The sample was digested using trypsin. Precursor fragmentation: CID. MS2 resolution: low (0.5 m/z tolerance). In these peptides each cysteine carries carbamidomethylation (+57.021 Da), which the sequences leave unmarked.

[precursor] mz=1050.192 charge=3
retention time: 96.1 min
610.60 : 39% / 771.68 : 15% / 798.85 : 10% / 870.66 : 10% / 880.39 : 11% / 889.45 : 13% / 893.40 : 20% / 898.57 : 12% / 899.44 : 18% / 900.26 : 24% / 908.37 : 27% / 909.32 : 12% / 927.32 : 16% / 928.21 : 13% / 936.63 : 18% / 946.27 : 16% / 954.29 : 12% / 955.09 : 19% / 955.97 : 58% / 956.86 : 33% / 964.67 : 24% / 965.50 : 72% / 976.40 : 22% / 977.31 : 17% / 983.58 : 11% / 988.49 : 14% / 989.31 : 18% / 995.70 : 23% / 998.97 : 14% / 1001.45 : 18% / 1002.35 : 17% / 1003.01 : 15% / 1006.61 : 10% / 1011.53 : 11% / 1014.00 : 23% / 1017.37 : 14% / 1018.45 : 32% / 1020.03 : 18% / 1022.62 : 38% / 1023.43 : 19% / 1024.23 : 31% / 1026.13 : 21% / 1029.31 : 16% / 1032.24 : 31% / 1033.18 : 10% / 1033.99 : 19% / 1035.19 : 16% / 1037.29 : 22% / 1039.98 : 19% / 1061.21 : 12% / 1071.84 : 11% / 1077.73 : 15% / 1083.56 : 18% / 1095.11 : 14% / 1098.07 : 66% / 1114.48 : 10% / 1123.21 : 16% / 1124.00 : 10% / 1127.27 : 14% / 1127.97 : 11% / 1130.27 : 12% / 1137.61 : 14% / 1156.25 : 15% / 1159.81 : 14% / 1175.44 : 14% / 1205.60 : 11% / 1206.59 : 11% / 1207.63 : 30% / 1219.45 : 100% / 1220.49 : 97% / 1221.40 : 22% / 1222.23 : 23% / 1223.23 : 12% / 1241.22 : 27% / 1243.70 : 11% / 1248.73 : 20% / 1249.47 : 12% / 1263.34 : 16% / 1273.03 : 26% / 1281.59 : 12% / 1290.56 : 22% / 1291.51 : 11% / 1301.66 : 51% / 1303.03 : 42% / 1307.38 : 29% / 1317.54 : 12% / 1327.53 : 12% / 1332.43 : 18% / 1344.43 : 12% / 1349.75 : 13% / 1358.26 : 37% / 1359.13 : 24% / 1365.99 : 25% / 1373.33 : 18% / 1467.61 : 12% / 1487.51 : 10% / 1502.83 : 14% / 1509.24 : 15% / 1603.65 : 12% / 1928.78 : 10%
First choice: FDGILGMGYPHISVNN[Deamidated]VLPVFDNLMQQK isolated at M+1 [65%]
Identified fragments: {"610.60": "y_10++", "880.39": "y_15++", "908.37": "b_17++", "954.29": "b_9+", "955.97": "b_18-H2O++", "1098.07": "y_19++", "1207.63": "y_21++", "1219.45": "y_10+", "1220.49": "y_10+ isotope", "1301.66": "b_12+ or y_23++", "1358.26": "y_24++", "1373.33": "b_25++"}